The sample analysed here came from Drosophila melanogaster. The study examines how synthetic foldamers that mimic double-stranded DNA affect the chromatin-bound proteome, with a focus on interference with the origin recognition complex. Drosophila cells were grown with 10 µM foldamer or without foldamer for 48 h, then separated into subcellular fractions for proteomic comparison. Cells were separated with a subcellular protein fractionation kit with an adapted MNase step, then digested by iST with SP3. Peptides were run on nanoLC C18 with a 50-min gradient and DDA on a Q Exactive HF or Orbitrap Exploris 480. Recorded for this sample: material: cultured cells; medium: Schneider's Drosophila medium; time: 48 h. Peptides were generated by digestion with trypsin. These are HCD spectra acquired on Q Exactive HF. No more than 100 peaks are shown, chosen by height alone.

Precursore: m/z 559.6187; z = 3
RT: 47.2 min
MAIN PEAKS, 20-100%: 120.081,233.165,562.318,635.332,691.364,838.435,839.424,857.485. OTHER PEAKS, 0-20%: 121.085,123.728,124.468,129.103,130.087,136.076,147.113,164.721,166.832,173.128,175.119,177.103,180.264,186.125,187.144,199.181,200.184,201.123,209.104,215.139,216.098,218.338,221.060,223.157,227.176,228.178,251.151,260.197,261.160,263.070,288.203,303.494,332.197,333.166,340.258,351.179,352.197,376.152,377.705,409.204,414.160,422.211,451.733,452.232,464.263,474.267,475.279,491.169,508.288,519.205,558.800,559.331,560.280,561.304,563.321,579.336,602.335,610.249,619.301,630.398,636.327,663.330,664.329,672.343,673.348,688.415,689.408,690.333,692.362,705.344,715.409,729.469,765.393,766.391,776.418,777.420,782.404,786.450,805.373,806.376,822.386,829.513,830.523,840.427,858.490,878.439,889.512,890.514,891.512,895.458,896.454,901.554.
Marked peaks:
147.113: y1
260.197: y2
475.279: y4
562.318: y5
691.364: y6
838.435: y7
895.458: y8
351.179: b3
464.263: b4
635.332: b6
782.404: b7
839.424: b8
129.103: y1-H2O
130.087: y1-NH3
673.348: y6-H2O
878.439: y8-NH3
333.166: b3-H2O
822.386: b8-NH3
186.125: a2
120.081: imm F
121.085: imm F iso1
563.321: y5 iso1
692.362: y6 iso1
840.427: b8 iso1
896.454: y8 iso1
Interpretation: NVHIGNFGFESNTLK [99%]
Formula: C75H113N21O23; Monoisotopic mass: 1675.8318 Da; Share of listed intensity explained: 39%; Bonds covered: 10 of 14; Source protein: Pseudouridylate synthase 7 homolog (Pus7, Q9VSK9)
Further peaks fit a co-eluting peptide: FIAALQEAVR/2 at m/z 559.32, with y1 175.119, b2 261.160, b3 332.197, y4 474.267, y6 715.409, y7 786.450, y8 857.485